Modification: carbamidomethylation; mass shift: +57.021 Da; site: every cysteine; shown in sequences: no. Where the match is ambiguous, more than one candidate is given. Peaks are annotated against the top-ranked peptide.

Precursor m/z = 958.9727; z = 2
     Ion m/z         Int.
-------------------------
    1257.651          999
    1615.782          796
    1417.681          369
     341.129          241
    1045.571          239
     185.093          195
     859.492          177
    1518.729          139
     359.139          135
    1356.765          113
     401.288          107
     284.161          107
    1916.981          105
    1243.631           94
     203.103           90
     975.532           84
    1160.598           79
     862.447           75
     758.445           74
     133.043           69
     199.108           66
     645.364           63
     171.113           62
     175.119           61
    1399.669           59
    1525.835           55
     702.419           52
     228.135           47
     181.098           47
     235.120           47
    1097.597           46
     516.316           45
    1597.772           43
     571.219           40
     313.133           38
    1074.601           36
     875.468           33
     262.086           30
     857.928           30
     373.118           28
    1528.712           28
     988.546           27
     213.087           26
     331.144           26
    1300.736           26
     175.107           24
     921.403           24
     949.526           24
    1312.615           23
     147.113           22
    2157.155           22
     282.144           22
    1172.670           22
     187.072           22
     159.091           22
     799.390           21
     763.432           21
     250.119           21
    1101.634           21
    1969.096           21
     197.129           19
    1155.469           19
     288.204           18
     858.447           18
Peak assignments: 1257.651 is y10 | 1615.782 is y13 | 1417.681 is y11 | 341.129 is int(PTC-H2O) | 1045.571 is y8 | 185.093 is b2-H2O | 859.492 is y7 | 1518.729 is y12 | 359.139 is int(PTC) | 401.288 is y3 | 284.161 is b3-H2O | 203.103 is b2 | 1160.598 is y9 | 758.445 is y6 | 133.043 is immonium C(cam) | 199.108 is int(PT) | 645.364 is y5 | 171.113 is int(PT-CO) | 175.119 is y1 | 1399.669 is y11-H2O | 181.098 is int(PT-H2O) | 516.316 is y4 | 1597.772 is y13-H2O | 571.219 is int(PTCPD) | 262.086 is int(TC) | 857.928 is y14(2+) | 373.118 is int(CPD) | 213.087 is int(PD) | 175.107 is a2 | 159.091 is immonium W | 799.390 is y13-H2O(2+) | 197.129 is int(VP) | 288.204 is y2
Sequence: TTVPTCPDWTIEDLLR (confidence 0.99)
Molecular formula: C84H133N21O28S
Calculated monoisotopic mass: 1915.9350 Da
Intensity explained: 79%
Backbone bonds with an ion: 14 of 15
Precursor neutral mass: 1915.931 Da
Residues the ladder does not order: none

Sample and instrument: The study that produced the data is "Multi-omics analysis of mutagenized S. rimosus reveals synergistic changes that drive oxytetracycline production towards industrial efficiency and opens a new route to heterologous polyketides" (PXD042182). The sample comes from Streptomyces rimosus subsp. rimosus. Digestion was done with trypsin. The mass spectrometer was Q Exactive HF. Multiply charged fragments may be listed at their singly charged m/z, since the data were charge-deconvoluted.